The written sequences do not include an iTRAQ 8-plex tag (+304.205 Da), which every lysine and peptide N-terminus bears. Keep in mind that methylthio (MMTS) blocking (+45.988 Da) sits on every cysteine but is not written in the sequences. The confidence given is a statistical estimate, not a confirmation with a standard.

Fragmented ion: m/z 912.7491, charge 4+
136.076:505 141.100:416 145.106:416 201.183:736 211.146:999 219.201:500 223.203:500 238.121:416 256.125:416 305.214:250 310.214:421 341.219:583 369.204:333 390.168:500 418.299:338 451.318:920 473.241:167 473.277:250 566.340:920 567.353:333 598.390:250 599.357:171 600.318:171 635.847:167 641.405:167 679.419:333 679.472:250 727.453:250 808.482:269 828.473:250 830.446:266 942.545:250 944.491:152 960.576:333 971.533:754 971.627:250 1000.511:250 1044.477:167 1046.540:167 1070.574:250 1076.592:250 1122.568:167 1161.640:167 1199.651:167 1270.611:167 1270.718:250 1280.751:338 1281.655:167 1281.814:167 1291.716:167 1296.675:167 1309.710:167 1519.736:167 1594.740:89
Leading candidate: HLEGLSEEAIM[Oxidation]ELNLPTGIPIVYELDK - high
Modifications: oxidation on M11
Theoretical neutral mass: 3646.9629 Da
Bond coverage: 9 of 26
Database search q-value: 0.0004
Protein match: Phosphoglycerate mutase 1 (PGAM1, P18669)
Residues: 196-222
Protein's organism: Homo sapiens
Precursor neutral mass: 3646.967 Da
Identified fragments: imm(Y) (136.076); tag ion (305.214); PIV internal (310.214); LNL internal (341.219); IM[Oxidation]E internal (390.168); y1 (451.318); PIVY internal (473.277); y2 (566.340); b8^2 (600.318); y3 (679.419); y4 (808.482); y5 (971.533); b15^2 (1000.511); b7 (1070.574); y8 (1280.751)

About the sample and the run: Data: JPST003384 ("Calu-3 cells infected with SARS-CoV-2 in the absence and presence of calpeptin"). The biological source of the sample is Homo sapiens. Sample conditions: strain: Calu-3; material: cells. The sample was digested using trypsin. The instrument used was TripleTOF 5600.